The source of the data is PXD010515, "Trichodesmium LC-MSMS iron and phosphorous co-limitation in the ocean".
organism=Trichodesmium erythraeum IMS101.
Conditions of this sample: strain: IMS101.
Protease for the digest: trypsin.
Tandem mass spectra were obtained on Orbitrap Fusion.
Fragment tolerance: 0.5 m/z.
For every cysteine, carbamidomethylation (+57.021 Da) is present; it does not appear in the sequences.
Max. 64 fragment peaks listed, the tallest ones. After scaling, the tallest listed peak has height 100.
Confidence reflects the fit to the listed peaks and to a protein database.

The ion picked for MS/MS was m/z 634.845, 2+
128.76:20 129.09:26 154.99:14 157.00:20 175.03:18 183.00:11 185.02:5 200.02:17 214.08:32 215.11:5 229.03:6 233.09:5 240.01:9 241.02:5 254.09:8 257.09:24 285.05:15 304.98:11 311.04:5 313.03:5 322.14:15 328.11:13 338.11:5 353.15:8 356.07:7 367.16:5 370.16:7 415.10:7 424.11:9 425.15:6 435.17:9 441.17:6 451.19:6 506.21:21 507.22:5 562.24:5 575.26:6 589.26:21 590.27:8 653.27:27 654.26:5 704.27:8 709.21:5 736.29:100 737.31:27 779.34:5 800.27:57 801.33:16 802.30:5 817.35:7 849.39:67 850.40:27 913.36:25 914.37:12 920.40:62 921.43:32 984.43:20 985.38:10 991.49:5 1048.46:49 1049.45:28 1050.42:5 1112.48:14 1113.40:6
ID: GVGAALFM[+15.9949]ALFR (confidence 0.99)
Modifications: oxidation on M8
Chemical formula: C59H93N15O14S
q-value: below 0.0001
Measured neutral mass: 1267.675 Da
Assignments:
y_1+	175.03
y_2+	322.14
y_3+	435.17
y_4+	506.21
y_5+	653.27
y_6+	800.27
y_7+	913.36
y_8+	984.43
y_10+	1112.48
b_2+	157.00
b_3+	214.08
b_4+	285.05
b_5+	356.07
y_2-NH3+	304.98
b_5-H2O+	338.11
b_6-H2O+	451.19
a_2+	129.09
a_4+	257.09
a_5+	328.11
a_6+	441.17
y_4+ isotope	507.22
y_5+ isotope	654.26
y_6+ isotope	801.33
y_7+ isotope	914.37
y_8+ isotope	985.38
y_10+ isotope	1113.40